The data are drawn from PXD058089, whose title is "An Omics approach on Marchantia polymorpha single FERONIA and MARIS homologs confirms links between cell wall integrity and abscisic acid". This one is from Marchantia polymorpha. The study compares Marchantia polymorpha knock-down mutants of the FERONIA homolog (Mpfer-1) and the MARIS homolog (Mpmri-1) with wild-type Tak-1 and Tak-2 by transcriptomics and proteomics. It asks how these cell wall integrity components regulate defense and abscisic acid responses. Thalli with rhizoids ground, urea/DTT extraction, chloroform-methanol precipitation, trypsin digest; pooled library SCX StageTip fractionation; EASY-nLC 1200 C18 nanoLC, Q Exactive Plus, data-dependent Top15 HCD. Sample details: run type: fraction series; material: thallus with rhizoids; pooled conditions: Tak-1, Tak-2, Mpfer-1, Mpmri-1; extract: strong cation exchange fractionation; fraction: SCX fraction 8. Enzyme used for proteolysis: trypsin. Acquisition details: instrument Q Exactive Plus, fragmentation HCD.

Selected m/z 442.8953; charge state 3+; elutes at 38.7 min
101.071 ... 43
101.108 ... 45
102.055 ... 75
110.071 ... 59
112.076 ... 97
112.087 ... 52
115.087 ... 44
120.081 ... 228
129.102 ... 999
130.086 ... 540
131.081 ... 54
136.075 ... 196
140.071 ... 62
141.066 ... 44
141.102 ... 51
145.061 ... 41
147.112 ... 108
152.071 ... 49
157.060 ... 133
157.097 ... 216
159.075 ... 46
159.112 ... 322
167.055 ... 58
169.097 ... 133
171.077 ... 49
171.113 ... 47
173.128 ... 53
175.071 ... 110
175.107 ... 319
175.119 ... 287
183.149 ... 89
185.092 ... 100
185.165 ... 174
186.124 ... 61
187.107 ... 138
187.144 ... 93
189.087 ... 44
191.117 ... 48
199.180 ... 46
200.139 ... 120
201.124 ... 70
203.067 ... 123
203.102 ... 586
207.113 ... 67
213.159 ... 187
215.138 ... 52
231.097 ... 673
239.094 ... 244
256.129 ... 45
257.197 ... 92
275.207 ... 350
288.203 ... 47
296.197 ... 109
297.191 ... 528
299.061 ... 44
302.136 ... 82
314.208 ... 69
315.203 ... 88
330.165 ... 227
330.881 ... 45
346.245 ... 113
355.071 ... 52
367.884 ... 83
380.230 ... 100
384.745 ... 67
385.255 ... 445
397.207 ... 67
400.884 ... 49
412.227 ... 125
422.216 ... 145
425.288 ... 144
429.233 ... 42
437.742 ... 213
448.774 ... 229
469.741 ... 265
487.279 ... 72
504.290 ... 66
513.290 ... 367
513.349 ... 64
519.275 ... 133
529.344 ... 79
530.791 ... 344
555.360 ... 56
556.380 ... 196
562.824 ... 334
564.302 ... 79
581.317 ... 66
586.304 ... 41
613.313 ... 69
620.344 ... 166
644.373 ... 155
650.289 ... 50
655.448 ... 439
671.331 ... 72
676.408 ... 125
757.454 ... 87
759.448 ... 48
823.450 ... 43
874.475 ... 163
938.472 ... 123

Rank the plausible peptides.
TTSVDM[Oxidation]YKPLR
Certainty: almost certain

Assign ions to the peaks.
203.10 [b2]; 385.26 [y3]; 175.11 [a2]; 175.12 [y1]; 469.74 [y7^2]; 437.74 [y7-64^2]; 136.08 [immonium Y]; 874.48 [y7-64]; 519.28 [y8^2]; 676.41 [y5]; 412.23 [y6^2]; 938.47 [y7]; 185.09 [b2-18]; 380.23 [y6-64^2]; 487.28 [y8-64^2]; 613.31 [y10^2]; 581.32 [y10-64^2]; 513.35 [y4]; 112.09 [immonium R-17]; 759.45 [y6-64]; 288.20 [y2]; 101.11 [immonium K]; 823.45 [y6]

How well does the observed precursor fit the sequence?
With a calculated m/z of 442.8956, the error comes to -0.7 ppm.

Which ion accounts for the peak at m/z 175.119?
m/z 175.119 is assigned as y1, that is, the last residue (R), charge 1+.